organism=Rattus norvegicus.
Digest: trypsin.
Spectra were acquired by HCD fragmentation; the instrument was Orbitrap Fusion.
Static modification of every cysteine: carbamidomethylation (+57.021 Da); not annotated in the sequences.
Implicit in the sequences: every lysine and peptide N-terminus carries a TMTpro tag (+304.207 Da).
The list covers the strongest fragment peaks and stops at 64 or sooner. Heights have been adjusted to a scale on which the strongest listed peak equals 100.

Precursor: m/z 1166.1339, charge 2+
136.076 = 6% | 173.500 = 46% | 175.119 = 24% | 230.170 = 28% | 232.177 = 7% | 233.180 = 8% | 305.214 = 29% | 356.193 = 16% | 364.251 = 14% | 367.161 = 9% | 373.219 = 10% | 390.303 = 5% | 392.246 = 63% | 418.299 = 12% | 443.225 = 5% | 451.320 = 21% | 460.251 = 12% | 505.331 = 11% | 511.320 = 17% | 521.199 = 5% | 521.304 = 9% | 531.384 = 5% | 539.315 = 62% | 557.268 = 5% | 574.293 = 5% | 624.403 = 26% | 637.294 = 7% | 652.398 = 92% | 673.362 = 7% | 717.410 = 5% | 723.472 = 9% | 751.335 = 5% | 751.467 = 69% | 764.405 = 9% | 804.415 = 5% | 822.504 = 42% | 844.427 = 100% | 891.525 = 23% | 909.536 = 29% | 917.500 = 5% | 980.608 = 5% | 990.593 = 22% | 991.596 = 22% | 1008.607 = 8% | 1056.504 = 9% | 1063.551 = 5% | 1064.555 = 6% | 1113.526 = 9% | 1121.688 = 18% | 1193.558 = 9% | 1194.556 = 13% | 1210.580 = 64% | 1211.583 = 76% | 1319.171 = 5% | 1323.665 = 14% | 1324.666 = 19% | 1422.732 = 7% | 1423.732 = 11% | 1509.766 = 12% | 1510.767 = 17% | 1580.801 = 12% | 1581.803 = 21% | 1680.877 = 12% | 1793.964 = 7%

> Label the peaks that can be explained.
y8 844.427 | b3 652.398 | y12 isotope 1211.583 | b4 751.467 | y12 1210.580 | b1 392.246 | b2 539.315 | b5 822.504 | tag ion 305.214 | b6 909.536 | a3 624.403 | y1 175.119 | b6-H2O 891.525 | b7-H2O isotope 991.596 | b7-H2O 990.593 | y16 isotope 1581.803 | y13 isotope 1324.666 | b8 1121.688 | y15 isotope 1510.767 | a2 511.320 | y3-NH3 356.193 | y13 1323.665 | a1 364.251 | y12-NH3 isotope 1194.556 | y16 1580.801 | y15 1509.766 | y4 460.251 | y14 isotope 1423.732 | y3 373.219 | b2-H2O 521.304 | y11 1113.526 | a4 723.472 | y10 1056.504 | internal PGPD 367.161 | y12-NH3 1193.558 | b7 1008.607 | y14 1422.732 | y6 673.362 | y5 574.293 | y11++ 557.268 | y4-NH3 443.225 | a7 980.608

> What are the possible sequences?
SFLVASVLPGPDGNVNSPTR (high)

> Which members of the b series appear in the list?
b1, b2, b3, b4, b5, b6, b7 and b8.

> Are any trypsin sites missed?
No, none.